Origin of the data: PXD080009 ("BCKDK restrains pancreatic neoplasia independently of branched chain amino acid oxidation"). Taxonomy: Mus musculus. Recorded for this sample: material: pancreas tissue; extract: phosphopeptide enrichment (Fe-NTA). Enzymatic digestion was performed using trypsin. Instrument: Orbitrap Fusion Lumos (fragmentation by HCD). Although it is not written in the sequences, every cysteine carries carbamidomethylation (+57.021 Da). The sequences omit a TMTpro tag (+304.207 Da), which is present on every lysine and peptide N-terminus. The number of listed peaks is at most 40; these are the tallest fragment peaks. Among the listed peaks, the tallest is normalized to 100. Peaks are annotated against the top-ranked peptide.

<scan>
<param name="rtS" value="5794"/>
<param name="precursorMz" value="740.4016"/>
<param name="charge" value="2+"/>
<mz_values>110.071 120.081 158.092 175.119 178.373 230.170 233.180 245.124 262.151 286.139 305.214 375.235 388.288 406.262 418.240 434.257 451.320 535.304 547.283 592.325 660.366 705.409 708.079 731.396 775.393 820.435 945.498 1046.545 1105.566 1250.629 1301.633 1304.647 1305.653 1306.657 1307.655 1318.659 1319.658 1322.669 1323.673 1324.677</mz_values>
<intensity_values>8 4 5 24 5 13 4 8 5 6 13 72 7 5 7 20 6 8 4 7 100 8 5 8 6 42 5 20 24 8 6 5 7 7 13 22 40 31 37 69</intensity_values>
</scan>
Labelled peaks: y(1)-NH3+ (158.092) | y(1)+ (175.119) | y(2)-NH3+ (245.124) | y(2)+ (262.151) | internal GLD (286.139) | intact tag (305.214) | y(3)+ (375.235) | a(1)+ (406.262) | b(1)+ (434.257) | b(2)+ (535.304) | y(5)+ (547.283) | b(3)+ (592.325) | y(6)+ (660.366) | b(4)+ (705.409) | parent-H2O++ (731.396) | y(7)+ (775.393) | b(5)+ (820.435) | y(9)+ (945.498) | y(10)+ (1046.545) | b(8)+ (1105.566)
Suggested sequence: ETGLDLGDLSR 99%
PTMs: only the fixed ones; Molecular formula: C56[13C]7H107N15[15N]2O23; Error: -1.0 ppm; Share of listed intensity explained: 56%; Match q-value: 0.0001; Protein match: Protein disulfide-isomerase A2 (Pdia2, D3Z6P0); Location: 242-252; Species: Mus musculus; Neutral mass: 1478.789 Da; Order not shown by the fragments: G7-D8